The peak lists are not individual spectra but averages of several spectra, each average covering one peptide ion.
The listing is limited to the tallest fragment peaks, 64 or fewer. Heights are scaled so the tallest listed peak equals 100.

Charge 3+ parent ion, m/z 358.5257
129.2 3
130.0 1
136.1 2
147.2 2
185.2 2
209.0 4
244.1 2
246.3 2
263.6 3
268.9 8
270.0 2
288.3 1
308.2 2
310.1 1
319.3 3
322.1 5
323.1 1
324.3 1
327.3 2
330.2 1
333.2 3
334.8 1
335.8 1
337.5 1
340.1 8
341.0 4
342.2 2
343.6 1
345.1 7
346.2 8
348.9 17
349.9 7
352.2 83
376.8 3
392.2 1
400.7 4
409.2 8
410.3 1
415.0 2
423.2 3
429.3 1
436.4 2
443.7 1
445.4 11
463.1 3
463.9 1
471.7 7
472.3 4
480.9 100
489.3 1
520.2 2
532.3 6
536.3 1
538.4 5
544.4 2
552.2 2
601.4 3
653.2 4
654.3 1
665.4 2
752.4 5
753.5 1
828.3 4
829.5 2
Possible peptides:
1. LAHVDEYVK (firm)
Mods: none; Chemical formula: C49H76N12O15; Matched intensity: 63%; Bond coverage: 8 of 8; Protein match: Ubiquinone biosynthesis monooxygenase COQ6, mitochondrial (coq6, Q9Y7Z9); Organism: Schizosaccharomyces pombe
Annotation:
129.2 3 n/a
130.0 1 n/a
136.1 2 n/a
147.2 2 y1
185.2 2 n/a
209.0 4 n/a
244.1 2 n/a
246.3 2 n/a
263.6 3 n/a
268.9 8 b5^2
270.0 2 n/a
288.3 1 n/a
308.2 2 n/a
310.1 1 n/a
319.3 3 n/a
322.1 5 b3
323.1 1 n/a
324.3 1 n/a
327.3 2 y5^2
330.2 1 n/a
333.2 3 b6^2
334.8 1 n/a
335.8 1 n/a
337.5 1 n/a
340.1 8 n/a
341.0 4 n/a
342.2 2 n/a
343.6 1 n/a
345.1 7 n/a
346.2 8 n/a
348.9 17 n/a
349.9 7 n/a
352.2 83 precursor-H2O^3
376.8 3 y6^2
392.2 1 n/a
400.7 4 n/a
409.2 8 y3
410.3 1 y3 isotope
415.0 2 n/a
423.2 3 n/a
429.3 1 n/a
436.4 2 n/a
443.7 1 n/a
445.4 11 y7^2
463.1 3 n/a
463.9 1 n/a
471.7 7 n/a
472.3 4 n/a
480.9 100 y8^2
489.3 1 n/a
520.2 2 n/a
532.3 6 n/a
536.3 1 n/a
538.4 5 n/a
544.4 2 n/a
552.2 2 n/a
601.4 3 n/a
653.2 4 y5
654.3 1 y5 isotope
665.4 2 b6
752.4 5 y6
753.5 1 y6 isotope
828.3 4 b7
829.5 2 n/a

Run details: This sample is of Schizosaccharomyces pombe origin. The data were collected using CID fragmentation. Fragments were measured at unit resolution, so match them within 0.5 m/z.